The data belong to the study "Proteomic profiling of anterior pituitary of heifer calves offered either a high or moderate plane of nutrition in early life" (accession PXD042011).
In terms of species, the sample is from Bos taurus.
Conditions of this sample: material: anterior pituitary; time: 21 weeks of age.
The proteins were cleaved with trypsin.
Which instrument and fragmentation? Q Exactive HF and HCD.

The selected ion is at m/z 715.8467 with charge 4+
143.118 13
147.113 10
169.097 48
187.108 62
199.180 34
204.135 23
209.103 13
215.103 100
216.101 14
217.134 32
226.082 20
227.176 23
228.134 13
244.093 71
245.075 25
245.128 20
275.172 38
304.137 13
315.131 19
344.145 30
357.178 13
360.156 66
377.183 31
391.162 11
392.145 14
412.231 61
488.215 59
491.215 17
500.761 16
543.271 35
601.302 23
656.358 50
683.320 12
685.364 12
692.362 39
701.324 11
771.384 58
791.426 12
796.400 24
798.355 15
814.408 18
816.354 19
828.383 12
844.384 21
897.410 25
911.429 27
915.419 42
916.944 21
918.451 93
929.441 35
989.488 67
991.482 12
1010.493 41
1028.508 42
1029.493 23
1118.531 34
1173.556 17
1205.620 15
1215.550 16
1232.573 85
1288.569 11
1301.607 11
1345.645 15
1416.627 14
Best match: VDEFVTHSLPFDQINEAFDLMHAGK [confident]
Elemental formula: C129H190N32O40S; Theoretical neutral mass: 2859.3538 Da; Error: +1.4 ppm; Bond coverage: 17 of 24; Order taken from the database: V1-D2, V5-H7, P10-I14
Fragment annotation: 147.113 y1, 204.135 y2, 275.172 y3, 412.231 y4, 543.271 y5, 656.358 y6, 771.384 y7, 918.451 y8, 989.488 y9, 1118.531 y10, 1232.573 y11, 916.944 y16 2+, 215.103 b2, 344.145 b3, 491.215 b4, 828.383 b7, 915.419 b8, 1028.508 b9, 1215.550 y11-NH3, 897.410 b8-H2O, 1010.493 b9-H2O, 187.108 a2, 209.103 internal HA, 217.134 internal PF-CO, 228.134 internal IN, 244.093 internal DQ, 245.075 internal DE, 245.128 internal PF, 315.131 internal NEA, 357.178 internal DQI, 360.156 internal PFD, 391.162 internal FDQ, 392.145 internal DEF, 488.215 internal PFDQ, 601.302 internal PFDQI